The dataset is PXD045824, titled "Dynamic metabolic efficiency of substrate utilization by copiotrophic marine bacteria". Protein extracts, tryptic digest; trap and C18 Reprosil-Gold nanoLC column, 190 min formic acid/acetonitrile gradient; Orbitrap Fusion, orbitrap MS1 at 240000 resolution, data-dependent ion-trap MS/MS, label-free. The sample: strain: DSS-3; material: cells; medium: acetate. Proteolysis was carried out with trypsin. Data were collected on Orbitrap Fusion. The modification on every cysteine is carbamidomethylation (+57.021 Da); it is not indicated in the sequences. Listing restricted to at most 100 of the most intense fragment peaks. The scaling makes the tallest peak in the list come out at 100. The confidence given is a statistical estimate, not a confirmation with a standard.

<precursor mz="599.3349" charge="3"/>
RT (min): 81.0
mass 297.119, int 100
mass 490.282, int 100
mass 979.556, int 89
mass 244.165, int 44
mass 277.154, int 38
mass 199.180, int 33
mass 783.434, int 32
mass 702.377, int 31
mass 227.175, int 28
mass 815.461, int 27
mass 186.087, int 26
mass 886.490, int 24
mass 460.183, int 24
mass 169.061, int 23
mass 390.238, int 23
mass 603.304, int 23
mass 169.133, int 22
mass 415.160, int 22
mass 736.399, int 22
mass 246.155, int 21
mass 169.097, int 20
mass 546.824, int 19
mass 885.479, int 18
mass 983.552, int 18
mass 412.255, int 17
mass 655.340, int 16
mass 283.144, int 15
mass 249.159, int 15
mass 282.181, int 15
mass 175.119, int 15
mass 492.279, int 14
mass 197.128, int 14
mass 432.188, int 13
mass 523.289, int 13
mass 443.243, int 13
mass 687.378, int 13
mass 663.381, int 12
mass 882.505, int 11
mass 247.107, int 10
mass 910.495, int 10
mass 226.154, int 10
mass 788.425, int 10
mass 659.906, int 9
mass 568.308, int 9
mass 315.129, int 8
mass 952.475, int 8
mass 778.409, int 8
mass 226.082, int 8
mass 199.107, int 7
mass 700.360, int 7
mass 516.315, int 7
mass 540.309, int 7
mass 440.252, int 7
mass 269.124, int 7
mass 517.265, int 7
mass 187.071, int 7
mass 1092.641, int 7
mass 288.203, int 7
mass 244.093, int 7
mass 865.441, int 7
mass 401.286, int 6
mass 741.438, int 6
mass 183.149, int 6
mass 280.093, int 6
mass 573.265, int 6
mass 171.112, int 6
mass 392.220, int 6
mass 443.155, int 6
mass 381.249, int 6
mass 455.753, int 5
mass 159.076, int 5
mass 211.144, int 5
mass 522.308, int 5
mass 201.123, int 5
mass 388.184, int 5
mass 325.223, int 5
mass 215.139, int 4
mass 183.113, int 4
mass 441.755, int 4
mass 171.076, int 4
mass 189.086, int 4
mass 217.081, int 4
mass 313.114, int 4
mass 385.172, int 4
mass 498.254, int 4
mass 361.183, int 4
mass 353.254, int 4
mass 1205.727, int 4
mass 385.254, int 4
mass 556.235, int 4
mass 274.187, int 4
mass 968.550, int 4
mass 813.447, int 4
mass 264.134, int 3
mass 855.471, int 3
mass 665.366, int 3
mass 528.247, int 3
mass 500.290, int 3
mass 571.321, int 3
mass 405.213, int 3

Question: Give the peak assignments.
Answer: a2+ = 159.076, b2-H2O+ = 169.061, PA internal = 169.097, PV-CO internal = 169.133, IP-CO internal = 183.149, GQ internal = 186.087, b2+ = 187.071, PV internal = 197.128, LL-CO internal = 199.180, IP internal = 211.144, y2-H2O+ = 226.154, LL internal = 227.175, y2+ = 244.165, YL-CO internal = 249.159, YL internal = 277.154, b3-H2O+ = 297.119, b3+ = 315.129, PVK internal = 325.223, YLL internal = 390.238, y7++ = 392.220, QYL internal = 405.213, y4+ = 412.255, PVKD internal = 440.252, y8++ = 441.755, b4-H2O+ = 460.183, y9++ = 490.282, y5-NH3+ = 523.289, y5+ = 540.309, y10++ = 546.824, PVKDQ internal = 568.308, b5-H2O+ = 573.265, y6+ = 655.340, y12++ = 659.906, y13++ = 741.438, y7+ = 783.434, y8+ = 882.505, y9+ = 979.556, y10+ = 1092.641, y11+ = 1205.727

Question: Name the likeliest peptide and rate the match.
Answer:
1. EGQYLLIPVKDQPAPK [99%]
Probable second peptide in the scan: ENSSDFDLIR, 2+, precursor 598.28. Ions: y1+ = 175.119, b2+ = 244.093, y2+ = 288.203, y3+ = 401.286, y4+ = 516.315, y5+ = 663.381, y6+ = 778.409, y7+ = 865.441, y8+ = 952.475